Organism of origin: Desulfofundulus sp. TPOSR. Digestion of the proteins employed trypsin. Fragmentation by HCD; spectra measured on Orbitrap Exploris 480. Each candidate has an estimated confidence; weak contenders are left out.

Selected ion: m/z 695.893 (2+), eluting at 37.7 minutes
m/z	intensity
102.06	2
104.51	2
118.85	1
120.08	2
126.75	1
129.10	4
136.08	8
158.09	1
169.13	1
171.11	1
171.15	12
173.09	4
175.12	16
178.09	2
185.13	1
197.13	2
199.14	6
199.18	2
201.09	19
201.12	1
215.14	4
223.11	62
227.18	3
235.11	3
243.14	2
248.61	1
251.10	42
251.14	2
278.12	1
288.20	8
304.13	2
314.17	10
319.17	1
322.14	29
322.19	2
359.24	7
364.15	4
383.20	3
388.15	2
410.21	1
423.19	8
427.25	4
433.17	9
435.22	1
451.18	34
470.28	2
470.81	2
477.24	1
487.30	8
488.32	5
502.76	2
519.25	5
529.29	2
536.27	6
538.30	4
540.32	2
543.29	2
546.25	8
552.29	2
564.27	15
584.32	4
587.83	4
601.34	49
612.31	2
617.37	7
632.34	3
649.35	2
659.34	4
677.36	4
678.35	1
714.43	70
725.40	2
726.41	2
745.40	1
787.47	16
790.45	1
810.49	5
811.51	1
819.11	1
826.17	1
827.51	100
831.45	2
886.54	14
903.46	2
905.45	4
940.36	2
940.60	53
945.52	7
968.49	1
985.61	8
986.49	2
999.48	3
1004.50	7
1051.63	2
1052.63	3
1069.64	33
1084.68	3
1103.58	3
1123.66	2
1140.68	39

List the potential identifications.
SYAEILLNQAIR [confident, 99%]

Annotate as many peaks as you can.
y7 = 827.51, y6 = 714.43, a2 = 223.11, y8 = 940.60, y5 = 601.34, b2 = 251.10, y10 = 1140.68, b4 = 451.18, y9 = 1069.64, b3 = 322.14, internal-AE = 201.09, y1 = 175.12, b5 = 564.27, internal-AEI = 314.17, b4-H2O = 433.17, y4 = 487.30, a4 = 423.19, b5-H2O = 546.25, imm. Y = 136.08, y2 = 288.20, y3 = 359.24, a5 = 536.27, y7-NH3 = 810.49, y5-NH3 = 584.32, internal-AE-CO = 173.09, b6 = 677.36, internal-EI-CO = 215.14, b6-H2O = 659.34, internal-YAE = 364.15, internal-IL = 227.18, b10 = 1103.58, internal-YA = 235.11, internal-EI = 243.14, b3-H2O = 304.13, y9-H2O = 1051.63, y4-NH3 = 470.28, y8++ = 470.81, y10-NH3 = 1123.66, internal-IL-CO = 199.18, imm. E = 102.06, internal-AI = 185.13, internal-YAEI = 477.24, y1-NH3 = 158.09

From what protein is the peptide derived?
CO-methylating acetyl-CoA synthase (cdhC, A0A6N7IV95, Desulfofundulus thermobenzoicus), residues 31 to 42; it is shared, with other genes numbering 2.